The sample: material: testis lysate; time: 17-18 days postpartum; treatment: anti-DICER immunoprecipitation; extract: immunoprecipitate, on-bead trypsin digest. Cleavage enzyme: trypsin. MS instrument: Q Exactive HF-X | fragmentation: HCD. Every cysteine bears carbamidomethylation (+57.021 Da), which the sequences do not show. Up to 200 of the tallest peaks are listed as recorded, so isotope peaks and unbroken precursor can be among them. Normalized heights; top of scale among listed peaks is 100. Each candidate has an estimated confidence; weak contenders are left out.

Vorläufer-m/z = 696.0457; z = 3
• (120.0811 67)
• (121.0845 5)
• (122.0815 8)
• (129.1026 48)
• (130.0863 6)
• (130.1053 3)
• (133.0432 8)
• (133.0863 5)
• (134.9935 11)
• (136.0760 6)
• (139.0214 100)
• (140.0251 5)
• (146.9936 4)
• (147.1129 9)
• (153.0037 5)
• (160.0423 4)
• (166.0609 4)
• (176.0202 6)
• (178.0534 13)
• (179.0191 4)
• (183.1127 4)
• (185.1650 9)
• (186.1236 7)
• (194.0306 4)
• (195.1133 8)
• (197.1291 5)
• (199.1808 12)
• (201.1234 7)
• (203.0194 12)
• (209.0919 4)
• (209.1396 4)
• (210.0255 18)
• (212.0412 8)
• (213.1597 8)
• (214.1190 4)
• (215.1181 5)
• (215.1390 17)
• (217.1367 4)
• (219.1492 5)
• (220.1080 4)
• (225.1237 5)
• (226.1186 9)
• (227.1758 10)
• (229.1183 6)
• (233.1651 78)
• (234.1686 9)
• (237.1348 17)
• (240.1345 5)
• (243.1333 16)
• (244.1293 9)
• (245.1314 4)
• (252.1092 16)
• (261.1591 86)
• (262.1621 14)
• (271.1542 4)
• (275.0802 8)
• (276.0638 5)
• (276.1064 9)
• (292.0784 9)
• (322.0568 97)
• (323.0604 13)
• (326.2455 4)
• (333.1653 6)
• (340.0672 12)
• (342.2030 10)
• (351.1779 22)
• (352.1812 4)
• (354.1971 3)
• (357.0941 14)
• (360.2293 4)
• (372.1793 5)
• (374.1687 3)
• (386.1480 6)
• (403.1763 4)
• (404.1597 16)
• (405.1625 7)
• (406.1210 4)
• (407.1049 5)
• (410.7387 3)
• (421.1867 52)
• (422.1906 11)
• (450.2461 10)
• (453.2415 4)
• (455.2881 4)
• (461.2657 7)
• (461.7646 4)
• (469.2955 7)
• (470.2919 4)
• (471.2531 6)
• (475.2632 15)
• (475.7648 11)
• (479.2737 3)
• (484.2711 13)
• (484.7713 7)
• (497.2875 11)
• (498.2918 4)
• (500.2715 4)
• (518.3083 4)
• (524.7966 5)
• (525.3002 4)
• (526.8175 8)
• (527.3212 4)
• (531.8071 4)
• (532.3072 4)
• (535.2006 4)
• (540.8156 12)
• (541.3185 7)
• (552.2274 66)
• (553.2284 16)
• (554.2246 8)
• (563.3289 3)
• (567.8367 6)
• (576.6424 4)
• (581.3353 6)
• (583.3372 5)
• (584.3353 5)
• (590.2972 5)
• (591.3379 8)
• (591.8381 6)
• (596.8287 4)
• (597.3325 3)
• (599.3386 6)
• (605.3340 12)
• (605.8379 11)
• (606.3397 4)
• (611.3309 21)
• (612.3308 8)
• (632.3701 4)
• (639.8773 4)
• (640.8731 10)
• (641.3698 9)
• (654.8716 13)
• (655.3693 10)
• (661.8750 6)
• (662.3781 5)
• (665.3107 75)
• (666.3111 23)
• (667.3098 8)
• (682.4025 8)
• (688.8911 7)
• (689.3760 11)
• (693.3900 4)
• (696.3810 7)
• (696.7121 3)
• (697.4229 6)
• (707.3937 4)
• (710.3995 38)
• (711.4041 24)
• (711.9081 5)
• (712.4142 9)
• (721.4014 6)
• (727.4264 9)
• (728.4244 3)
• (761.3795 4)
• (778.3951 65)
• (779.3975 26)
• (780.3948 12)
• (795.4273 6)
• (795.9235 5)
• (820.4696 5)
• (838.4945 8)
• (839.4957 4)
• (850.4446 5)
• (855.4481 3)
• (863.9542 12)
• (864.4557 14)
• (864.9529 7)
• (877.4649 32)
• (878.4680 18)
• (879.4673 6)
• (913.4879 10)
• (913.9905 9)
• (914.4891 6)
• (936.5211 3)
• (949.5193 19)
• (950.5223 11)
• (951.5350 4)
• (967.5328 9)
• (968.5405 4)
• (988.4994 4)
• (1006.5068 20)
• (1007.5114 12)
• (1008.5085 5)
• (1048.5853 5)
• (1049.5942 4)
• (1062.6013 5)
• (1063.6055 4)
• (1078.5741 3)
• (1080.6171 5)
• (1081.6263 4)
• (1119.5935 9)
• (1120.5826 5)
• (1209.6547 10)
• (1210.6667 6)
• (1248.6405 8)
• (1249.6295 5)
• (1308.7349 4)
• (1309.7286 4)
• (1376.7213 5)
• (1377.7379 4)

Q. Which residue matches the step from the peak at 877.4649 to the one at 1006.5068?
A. The gap is 129.0419, which matches glutamate (E), residue mass 129.0426.

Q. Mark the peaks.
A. y1+ (147.11); y3+ (421.19); y4+ (552.23); y5+ (665.31); y6+ (778.40); y7+ (877.46); y8+ (1006.51); y9+ (1119.59); y10+ (1248.64); y11+ (1376.72); y13++ (795.43); y14++ (863.95); b2+ (261.16); b3+ (360.23); b4+ (497.29); b5+ (611.33); b6+ (710.40); b7+ (838.49); b8+ (967.53); b8++ (484.27); b9+ (1080.62); b9++ (540.82); b10+ (1209.65); b10++ (605.33); b11+ (1308.73); b11++ (654.87); b15++ (913.49); y1-H2O+ (129.10); y1-NH3+ (130.09); y2-NH3+ (244.13); y3-H2O+ (403.18); y3-NH3+ (404.16); y4-NH3+ (535.20); y8-H2O+ (988.50); y14-NH3++ (855.45); b4-H2O+ (479.27); b8-H2O+ (949.52); b8-H2O++ (475.26); b9-H2O+ (1062.60); b9-H2O++ (531.81); b10-NH3++ (596.83); a2+ (233.17); a4+ (469.30); a5+ (583.34); a6+ (682.40); int LV-CO (185.17); int NV-CO (186.12); int LL-CO (199.18); int EV-CO (201.12); int VH-CO (209.14); int LV (213.16); int NV (214.12); int EL-CO (215.14); int LM-CO (217.14); int EL-H2O (225.12); int LL (227.18); int EV (229.12); int VH (237.13); int EL (243.13); int LM (245.13); int HN (252.11); int CN (275.08); int MC (292.08); int VLL (326.25); int LEV (342.20); int VHN (351.18); int ELE (372.18); int LMC (405.16); int MCN (406.12); int VHNV (450.25); int LEVL (455.29); int NVKE (471.25); int KELE (500.27); imm. F (120.08); imm. C(cam) (133.04); imm. F iso1 (121.08); y1-H2O+ iso1 (130.11); a2+ iso1 (234.17); b2+ iso1 (262.16); int VHN iso1 (352.18); y3+ iso1 (422.19); b8-H2O++ iso1 (475.76); b8++ iso1 (484.77); b4+ iso1 (498.29); b9-H2O++ iso1 (532.31); b9++ iso1 (541.32); y4+ iso1 (553.23); b10-NH3++ iso1 (597.33); b10++ iso1 (605.84); b10++ iso2 (606.34); b5+ iso1 (612.33); b11++ iso1 (655.37); y5+ iso1 (666.31); y5+ iso2 (667.31); b6+ iso1 (711.40); y6+ iso1 (779.40); y6+ iso2 (780.39); y13++ iso1 (795.92); b7+ iso1 (839.50); y14++ iso1 (864.46); y14++ iso2 (864.95); y7+ iso1 (878.47); y7+ iso2 (879.47); b15++ iso1 (913.99); b15++ iso2 (914.49); b8-H2O+ iso1 (950.52); b8+ iso1 (968.54); y8+ iso1 (1007.51); y8+ iso2 (1008.51); b9-H2O+ iso1 (1063.61); b9+ iso1 (1081.63); b10+ iso1 (1210.67); b11+ iso1 (1309.73)

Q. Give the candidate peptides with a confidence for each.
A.
1) FLVHNVKELEVLLMCNK - almost certain, 99%

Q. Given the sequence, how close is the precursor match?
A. The error is +1.8 ppm, given a calculated m/z of 696.0444.

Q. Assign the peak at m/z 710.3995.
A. The annotation at m/z 710.3995 is b6+, which stands for the first 6 residues (FLVHNV), charge 1+.